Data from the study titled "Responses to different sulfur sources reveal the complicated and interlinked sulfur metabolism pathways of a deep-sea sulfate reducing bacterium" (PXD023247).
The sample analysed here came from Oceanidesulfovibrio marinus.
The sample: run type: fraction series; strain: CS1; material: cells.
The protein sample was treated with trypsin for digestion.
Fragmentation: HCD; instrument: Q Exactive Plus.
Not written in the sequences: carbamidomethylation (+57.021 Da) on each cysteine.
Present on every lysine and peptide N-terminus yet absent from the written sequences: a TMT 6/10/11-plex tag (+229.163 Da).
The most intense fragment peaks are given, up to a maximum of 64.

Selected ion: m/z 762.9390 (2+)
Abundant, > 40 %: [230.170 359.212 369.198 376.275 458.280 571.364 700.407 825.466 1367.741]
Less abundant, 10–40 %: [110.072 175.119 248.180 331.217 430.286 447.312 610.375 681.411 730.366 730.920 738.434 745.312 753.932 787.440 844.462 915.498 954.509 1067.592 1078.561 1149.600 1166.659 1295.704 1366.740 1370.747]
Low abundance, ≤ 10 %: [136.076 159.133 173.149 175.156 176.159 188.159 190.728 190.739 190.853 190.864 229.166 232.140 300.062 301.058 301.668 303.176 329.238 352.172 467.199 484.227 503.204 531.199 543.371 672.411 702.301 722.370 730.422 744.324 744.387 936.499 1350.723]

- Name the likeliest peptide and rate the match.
  EVLESGAYAK
Reliability: secure
Not ruled out: none in contention

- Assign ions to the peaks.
  230.170 whole tag, 359.212 b1, 458.280 b2, 376.275 y1, 700.407 b4, 825.466 y6, 571.364 b3, 447.312 y2, 1067.592 y8, 954.509 y7, 738.434 y5, 753.932 parent-H2O^2, 610.375 y3, 1166.659 y9, 915.498 b7, 430.286 a2, 787.440 b5, 331.217 a1, 1078.561 b8, 1149.600 b9, 844.462 b6, 681.411 y4, 672.411 a4, 136.076 imm. Y, 543.371 a3, 936.499 y7-H2O

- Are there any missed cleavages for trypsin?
  None were missed.

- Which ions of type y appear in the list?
  y1, y2, y3, y4, y5, y6, y7, y8 and y9.

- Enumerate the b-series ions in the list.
  b1, b2, b3, b4, b5, b6, b7, b8 and b9.